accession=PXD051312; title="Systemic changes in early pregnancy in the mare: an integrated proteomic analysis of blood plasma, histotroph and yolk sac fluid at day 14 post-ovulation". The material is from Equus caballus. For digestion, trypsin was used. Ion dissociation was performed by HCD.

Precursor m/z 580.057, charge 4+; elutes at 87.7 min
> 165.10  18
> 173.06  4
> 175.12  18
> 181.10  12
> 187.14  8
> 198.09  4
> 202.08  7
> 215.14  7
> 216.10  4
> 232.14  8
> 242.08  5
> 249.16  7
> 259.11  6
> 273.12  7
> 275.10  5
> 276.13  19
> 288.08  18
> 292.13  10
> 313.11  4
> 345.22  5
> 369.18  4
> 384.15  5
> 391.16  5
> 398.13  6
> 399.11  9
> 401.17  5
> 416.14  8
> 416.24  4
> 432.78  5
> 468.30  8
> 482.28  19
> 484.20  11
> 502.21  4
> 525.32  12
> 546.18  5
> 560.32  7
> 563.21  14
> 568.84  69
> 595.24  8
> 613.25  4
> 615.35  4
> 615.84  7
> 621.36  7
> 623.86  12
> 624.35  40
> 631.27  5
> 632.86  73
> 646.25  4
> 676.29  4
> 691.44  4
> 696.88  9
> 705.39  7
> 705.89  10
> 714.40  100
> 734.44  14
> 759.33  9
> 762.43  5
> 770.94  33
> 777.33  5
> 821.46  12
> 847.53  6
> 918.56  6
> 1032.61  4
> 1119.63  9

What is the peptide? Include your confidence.
1. FQDGDLTLYQSNAILRHLGR | high, 99%

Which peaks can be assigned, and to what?
y1 +R 175.12, y2 +G 232.14, y3 +L 345.22, y4 +H 482.28, y7++ +ILR 432.78, y8++ +A 468.30, y9++ +N 525.32, y10++ +S 568.84, y11++ +Q 632.86, y12++ +Y 714.40, y13++ +L 770.94, y14++ +T 821.46, b2 +FQ 276.13, b3 +D 391.16, b5 +GD 563.21, b6 +L 676.29, y5-NH3 621.36, y6-NH3 734.44, y7-NH3 847.53, y8-NH3 918.56, y9-NH3 1032.61, y10-NH3 1119.63, y10-NH3++ 560.32, y11-H2O++ 623.86, y11-NH3++ 624.35, y12-H2O++ 705.39, y12-NH3++ 705.89, b2-NH3 259.11, b5-NH3 546.18, b7-H2O 759.33, int. DG 173.06, int. LT-CO 187.14, int. QS-H2O 198.09, int. SN 202.08, int. LT 215.14, int. QS 216.10, int. SNA 273.12, int. DGD 288.08, int. YQ 292.13, int. QDGD 416.14

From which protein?
Glutathione S-transferase (LOC100053249, F6VSN2), residues 66 to 85.

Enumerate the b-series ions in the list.
b2, b3, b5 and b6.

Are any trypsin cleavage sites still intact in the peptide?
The sequence shows 1: after R16.

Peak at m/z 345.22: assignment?
That's y3 at m/z 345.22, in other words the last 3 residues (LGR), charge 1+.